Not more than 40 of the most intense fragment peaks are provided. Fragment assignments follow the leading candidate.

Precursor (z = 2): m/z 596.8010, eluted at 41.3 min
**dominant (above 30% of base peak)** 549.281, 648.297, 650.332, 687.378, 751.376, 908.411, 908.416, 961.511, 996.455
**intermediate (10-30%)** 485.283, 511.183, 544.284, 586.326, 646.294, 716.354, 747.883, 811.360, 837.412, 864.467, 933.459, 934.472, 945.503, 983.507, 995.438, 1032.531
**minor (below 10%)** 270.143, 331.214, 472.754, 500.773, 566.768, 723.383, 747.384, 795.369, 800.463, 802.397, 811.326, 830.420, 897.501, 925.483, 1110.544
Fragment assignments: y3 +VGR = 331.21, y5 +M[Oxidation]A = 549.28, y6 +T = 650.33, y7 +T = 751.38, y8 +L = 864.47, y9 +P = 961.51, y5-CH4SO = 485.28, y7-CH4SO = 687.38, y8-CH4SO = 800.46, y9-NH3^2 = 472.75, y10-H2O^2 = 500.77, y11-H2O^2 = 544.28
Candidate: SSGPLTTM[Oxidation]AVGR
Match probability: 0.99
Close rivals: none in contention
Mods: oxidation on M8
Calculated mass: 1191.5918 Da
Mass error: -3.6 ppm
Cleavages seen: 6 of 11
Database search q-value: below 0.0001
Protein: UDP-N-acetylglucosamine transporter yea4 (yea4, O74750)
Neutral mass: 1191.587 Da
Order taken from the database: S1-G3, M8-A9, V10-R12
Likely co-fragmented peptide: VVSPYSAEDAR (2+), giving y6 = 648.30, y7 = 811.36, y8 = 908.41, y9 = 995.44

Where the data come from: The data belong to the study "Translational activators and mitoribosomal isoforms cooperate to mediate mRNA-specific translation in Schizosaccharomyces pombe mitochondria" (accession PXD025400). Sampled organism(s): Schizosaccharomyces pombe 927. The sample: material: mitochondria; extract: anti-cMyc immunoprecipitate. Proteolysis was carried out with trypsin. Spectra were acquired on timsTOF Pro.